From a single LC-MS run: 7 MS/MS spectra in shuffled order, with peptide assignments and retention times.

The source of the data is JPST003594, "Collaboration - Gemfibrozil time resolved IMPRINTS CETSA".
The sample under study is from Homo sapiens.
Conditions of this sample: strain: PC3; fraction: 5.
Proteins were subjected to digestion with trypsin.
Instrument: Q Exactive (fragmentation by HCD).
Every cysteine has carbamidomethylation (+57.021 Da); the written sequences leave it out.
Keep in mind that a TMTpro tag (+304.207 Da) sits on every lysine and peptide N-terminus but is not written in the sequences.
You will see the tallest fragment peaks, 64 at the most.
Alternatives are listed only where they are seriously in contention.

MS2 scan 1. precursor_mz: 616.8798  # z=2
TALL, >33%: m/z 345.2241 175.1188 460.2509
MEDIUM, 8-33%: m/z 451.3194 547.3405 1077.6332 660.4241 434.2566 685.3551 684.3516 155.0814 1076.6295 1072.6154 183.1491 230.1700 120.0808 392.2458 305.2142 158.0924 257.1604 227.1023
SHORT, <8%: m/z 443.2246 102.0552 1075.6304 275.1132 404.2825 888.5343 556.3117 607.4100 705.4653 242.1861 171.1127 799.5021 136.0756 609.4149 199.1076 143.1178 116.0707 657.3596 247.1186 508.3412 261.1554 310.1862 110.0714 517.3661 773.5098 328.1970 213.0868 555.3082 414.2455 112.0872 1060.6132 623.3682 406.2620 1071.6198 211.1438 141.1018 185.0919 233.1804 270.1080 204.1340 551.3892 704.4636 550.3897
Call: EIIIN(+0.98)AVR (prob. 99%)
Identified fragments: 175.1188 y1; 345.2241 y3; 460.2509 y4; 799.5021 y7; 434.2566 b1; 547.3405 b2; 660.4241 b3; 773.5098 b4; 888.5343 b5; 158.0924 y1-NH3; 257.1604 y2-NH3; 328.1970 y3-NH3; 443.2246 y4-NH3; 556.3117 y5-NH3; 406.2620 a1; 143.1178 int. AV-CO; 171.1127 int. AV; 102.0552 E immonium; 112.0872 R-NH3 immonium; 305.2142 cleaved tag
Elution time: 49.5 minutes

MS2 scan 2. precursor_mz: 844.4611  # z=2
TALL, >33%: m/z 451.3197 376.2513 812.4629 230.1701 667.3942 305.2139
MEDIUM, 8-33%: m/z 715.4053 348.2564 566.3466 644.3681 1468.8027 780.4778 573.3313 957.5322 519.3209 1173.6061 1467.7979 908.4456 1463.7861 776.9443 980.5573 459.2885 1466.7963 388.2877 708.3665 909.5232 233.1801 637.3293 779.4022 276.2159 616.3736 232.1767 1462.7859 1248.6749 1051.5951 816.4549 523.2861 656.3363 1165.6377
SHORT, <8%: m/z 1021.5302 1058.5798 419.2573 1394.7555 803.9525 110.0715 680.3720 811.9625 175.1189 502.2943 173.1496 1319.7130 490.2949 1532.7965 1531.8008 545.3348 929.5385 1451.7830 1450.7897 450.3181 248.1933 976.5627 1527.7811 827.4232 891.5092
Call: AM(+15.99)NAAEITDK (prob. 99%)
Identified fragments: 451.3197 y1; 566.3466 y2; 667.3942 y3; 780.4778 y4; 909.5232 y5; 980.5573 y6; 1051.5951 y7; 1165.6377 y8; 376.2513 b1; 523.2861 b2; 637.3293 b3; 708.3665 b4; 779.4022 b5; 908.4456 b6; 1021.5302 b7; 891.5092 y5-H2O; 1248.6749 y9-CH4SO; 459.2885 b2-CH4SO; 573.3313 b3-CH4SO; 644.3681 b4-CH4SO; 715.4053 b5-CH4SO; 957.5322 b7-CH4SO; 1058.5798 b8-CH4SO; 1173.6061 b9-CH4SO; 348.2564 a1; 680.3720 a4; 812.4629 p-CH4SO++; 305.2139 cleaved tag
Elution time: 38.6 minutes

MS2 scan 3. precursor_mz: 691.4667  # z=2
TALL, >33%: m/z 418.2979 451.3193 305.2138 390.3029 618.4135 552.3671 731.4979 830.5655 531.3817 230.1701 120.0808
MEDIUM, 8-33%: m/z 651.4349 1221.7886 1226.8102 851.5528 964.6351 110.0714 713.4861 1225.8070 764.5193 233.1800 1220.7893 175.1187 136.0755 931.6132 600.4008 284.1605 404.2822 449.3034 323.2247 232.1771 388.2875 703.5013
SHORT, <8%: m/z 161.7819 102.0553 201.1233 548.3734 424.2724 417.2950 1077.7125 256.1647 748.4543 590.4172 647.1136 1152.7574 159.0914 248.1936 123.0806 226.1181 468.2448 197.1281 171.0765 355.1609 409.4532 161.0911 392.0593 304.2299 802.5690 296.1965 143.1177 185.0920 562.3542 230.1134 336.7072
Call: ILSLVTK (prob. 98%)
Identified fragments: 451.3193 y1; 552.3671 y2; 651.4349 y3; 764.5193 y4; 851.5528 y5; 964.6351 y6; 418.2979 b1; 531.3817 b2; 618.4135 b3; 731.4979 b4; 830.5655 b5; 931.6132 b6; 600.4008 b3-H2O; 713.4861 b4-H2O; 390.3029 a1; 590.4172 a3; 703.5013 a4; 802.5690 a5; 201.1233 int. LS; 305.2138 cleaved tag
Elution time: 62.5 minutes

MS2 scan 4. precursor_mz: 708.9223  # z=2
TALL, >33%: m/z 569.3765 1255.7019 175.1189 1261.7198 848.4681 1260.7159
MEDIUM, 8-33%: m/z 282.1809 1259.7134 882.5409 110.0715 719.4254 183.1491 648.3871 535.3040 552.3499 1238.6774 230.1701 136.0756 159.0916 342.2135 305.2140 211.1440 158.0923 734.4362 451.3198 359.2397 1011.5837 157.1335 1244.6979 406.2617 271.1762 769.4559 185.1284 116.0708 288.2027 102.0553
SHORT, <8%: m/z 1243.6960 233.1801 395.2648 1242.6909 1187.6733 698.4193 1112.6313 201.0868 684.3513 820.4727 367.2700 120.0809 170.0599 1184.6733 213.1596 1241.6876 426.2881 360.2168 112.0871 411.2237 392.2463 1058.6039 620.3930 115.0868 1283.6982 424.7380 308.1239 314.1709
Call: TELAEPIAIR (prob. 99%)
Identified fragments: 175.1189 y1; 288.2027 y2; 359.2397 y3; 569.3765 y5; 698.4193 y6; 769.4559 y7; 882.5409 y8; 1011.5837 y9; 406.2617 b1; 535.3040 b2; 648.3871 b3; 719.4254 b4; 848.4681 b5; 1058.6039 b7; 158.0923 y1-NH3; 271.1762 y2-NH3; 342.2135 y3-NH3; 552.3499 y5-NH3; 620.3930 a3; 820.4727 a5; 157.1335 int. LA-CO; 183.1491 int. PI-CO; 185.1284 int. LA; 201.0868 int. AE; 211.1440 int. PI; 282.1809 int. PIA; 314.1709 int. ELA; 395.2648 int. PIAI; 411.2237 int. LAEP; 102.0553 E immonium; 112.0871 R-NH3 immonium; 305.2140 cleaved tag
Elution time: 50.2 minutes

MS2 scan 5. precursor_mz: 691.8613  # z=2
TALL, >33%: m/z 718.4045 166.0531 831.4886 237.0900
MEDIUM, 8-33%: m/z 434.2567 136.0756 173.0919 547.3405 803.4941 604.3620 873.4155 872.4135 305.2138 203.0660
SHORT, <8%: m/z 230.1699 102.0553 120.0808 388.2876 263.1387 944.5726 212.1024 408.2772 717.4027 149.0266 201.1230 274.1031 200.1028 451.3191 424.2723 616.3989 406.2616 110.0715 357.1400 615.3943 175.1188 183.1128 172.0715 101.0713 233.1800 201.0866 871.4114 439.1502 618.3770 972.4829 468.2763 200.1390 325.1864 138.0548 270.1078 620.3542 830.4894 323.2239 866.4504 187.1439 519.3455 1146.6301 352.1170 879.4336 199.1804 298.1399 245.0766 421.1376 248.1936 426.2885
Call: EIGNIISDAM(+15.99) (prob. 99%)
Identified fragments: 166.0531 y1; 237.0900 y2; 352.1170 y3; 439.1502 y4; 434.2567 b1; 547.3405 b2; 604.3620 b3; 718.4045 b4; 831.4886 b5; 944.5726 b6; 1146.6301 b8; 173.0919 y2-CH4SO; 421.1376 y4-H2O; 406.2616 a1; 519.3455 a2; 803.4941 a5; 172.0715 int. GN; 183.1128 int. IS-H2O; 201.1230 int. IS; 203.0660 int. SD; 274.1031 int. SDA; 102.0553 E immonium; 305.2138 cleaved tag
Elution time: 60.8 minutes

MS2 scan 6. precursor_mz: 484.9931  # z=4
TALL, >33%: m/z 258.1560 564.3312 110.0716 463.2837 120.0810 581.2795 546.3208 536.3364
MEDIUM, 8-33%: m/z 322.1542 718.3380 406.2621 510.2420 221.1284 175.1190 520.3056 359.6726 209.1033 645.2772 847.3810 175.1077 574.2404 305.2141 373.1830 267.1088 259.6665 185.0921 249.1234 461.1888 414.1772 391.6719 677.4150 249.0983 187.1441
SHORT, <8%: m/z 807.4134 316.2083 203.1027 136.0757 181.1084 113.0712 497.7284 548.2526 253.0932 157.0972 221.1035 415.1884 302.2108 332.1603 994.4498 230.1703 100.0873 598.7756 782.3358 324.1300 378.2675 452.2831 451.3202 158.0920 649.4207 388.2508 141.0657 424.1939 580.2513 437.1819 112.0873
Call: TGTITTFEHAHN(+0.98)M(+15.99)R (prob. 99%)
Identified fragments: 175.1190 y1; 322.1542 y2; 437.1819 y3; 574.2404 y4; 645.2772 y5; 782.3358 y6; 391.6719 y6++; 580.2513 y9++; 406.2621 b1; 463.2837 b2; 564.3312 b3; 677.4150 b4; 158.0920 y1-NH3; 258.1560 y2-CH4SO; 373.1830 y3-CH4SO; 510.2420 y4-CH4SO; 581.2795 y5-CH4SO; 718.3380 y6-CH4SO; 359.6726 y6-CH4SO++; 847.3810 y7-CH4SO; 994.4498 y8-CH4SO; 548.2526 y9-CH4SO++; 546.3208 b3-H2O; 378.2675 a1; 536.3364 a3; 649.4207 a4; 175.1077 int. TT-CO; 181.1084 int. HA-CO; 185.0921 int. TT-H2O; 203.1027 int. TT; 209.1033 int. HA; 221.1284 int. TF-CO; 249.0983 int. EH-H2O; 249.1234 int. TF; 253.0932 int. HN(+0.98); 267.1088 int. EH; 324.1300 int. AHN(+0.98); 414.1772 int. FEH; 461.1888 int. HAHN(+0.98); 110.0716 H immonium; 112.0873 R-NH3 immonium; 120.0810 F immonium; 305.2141 cleaved tag
Elution time: 32.4 minutes

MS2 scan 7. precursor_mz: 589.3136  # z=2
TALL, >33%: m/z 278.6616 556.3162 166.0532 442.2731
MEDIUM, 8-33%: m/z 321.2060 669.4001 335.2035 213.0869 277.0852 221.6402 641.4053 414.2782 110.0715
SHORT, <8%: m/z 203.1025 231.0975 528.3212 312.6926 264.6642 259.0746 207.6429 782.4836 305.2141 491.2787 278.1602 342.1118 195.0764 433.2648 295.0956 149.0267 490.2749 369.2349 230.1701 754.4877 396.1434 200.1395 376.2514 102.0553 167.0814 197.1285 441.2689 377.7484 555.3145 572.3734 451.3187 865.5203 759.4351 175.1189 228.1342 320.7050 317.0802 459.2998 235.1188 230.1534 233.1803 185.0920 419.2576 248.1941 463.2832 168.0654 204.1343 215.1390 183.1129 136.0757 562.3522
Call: HNLITEM(+15.99) (prob. 99%)
Identified fragments: 166.0532 y1; 295.0956 y2; 396.1434 y3; 442.2731 b1; 556.3162 b2; 669.4001 b3; 782.4836 b4; 231.0975 y2-CH4SO; 277.0852 y2-H2O; 865.5203 b5-H2O; 433.2648 b5-H2O++; 414.2782 a1; 528.3212 a2; 641.4053 a3; 754.4877 a4; 197.1285 int. IT-H2O; 200.1395 int. NL-CO; 215.1390 int. IT; 228.1342 int. NL; 102.0553 E immonium; 110.0715 H immonium; 305.2141 cleaved tag
Elution time: 34.9 minutes